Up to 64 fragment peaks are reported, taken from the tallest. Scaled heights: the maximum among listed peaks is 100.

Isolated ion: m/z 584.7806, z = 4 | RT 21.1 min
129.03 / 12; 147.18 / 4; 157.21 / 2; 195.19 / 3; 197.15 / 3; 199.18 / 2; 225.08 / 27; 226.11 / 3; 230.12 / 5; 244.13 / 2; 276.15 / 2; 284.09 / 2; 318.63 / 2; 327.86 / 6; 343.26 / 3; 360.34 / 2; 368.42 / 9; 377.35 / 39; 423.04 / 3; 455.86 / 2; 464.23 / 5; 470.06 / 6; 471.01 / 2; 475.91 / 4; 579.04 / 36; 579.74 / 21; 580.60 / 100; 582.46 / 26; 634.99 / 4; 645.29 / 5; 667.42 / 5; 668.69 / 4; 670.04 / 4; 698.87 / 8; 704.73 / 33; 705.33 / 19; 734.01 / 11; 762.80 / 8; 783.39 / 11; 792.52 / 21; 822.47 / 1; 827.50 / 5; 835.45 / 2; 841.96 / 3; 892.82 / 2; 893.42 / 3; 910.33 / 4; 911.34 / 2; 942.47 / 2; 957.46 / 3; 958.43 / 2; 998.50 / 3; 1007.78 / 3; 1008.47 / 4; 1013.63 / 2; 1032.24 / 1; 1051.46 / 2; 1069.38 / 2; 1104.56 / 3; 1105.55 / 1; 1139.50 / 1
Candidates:
1) HSPTEDDESAKAEADVHLKEK (prob. 99%)
PTMs: none; Formula: C97H154N28O39; Theoretical neutral mass: 2335.0928 Da; Error: +0.2 ppm; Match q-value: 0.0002; Protein match: Microtubule-associated protein 1B (Map1b, P14873); Protein's organism: Mus musculus
Assignments: 129.03: y1-18 | 147.18: y1 | 197.15: a2 | 225.08: b2 | 276.15: y2 | 327.86: y5^2 | 368.42: y6-18^2 | 377.35: y6^2 | 580.60: p-18^4 | 667.42: b6 | 670.04: y12^2 | 698.87: y19-18^3 or b13^2 | 704.73: y19^3 | 734.01: y20^3 | 783.39: b15-18^2 | 792.52: b15^2 | 841.96: b16^2 | 910.33: b17^2 | 957.46: y17^2 | 998.50: b9 | 1069.38: b10

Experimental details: Origin (species): Mus musculus. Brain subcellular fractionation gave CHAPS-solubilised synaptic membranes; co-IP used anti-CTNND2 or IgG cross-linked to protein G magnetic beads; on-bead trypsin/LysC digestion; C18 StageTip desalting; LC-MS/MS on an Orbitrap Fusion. The sample: strain: Swiss; material: brain synaptic membrane fraction; time: postnatal day 15. Cleaved with trypsin. Data were collected with HCD fragmentation on Orbitrap Fusion. Expect fragment mass errors of up to 0.5 m/z.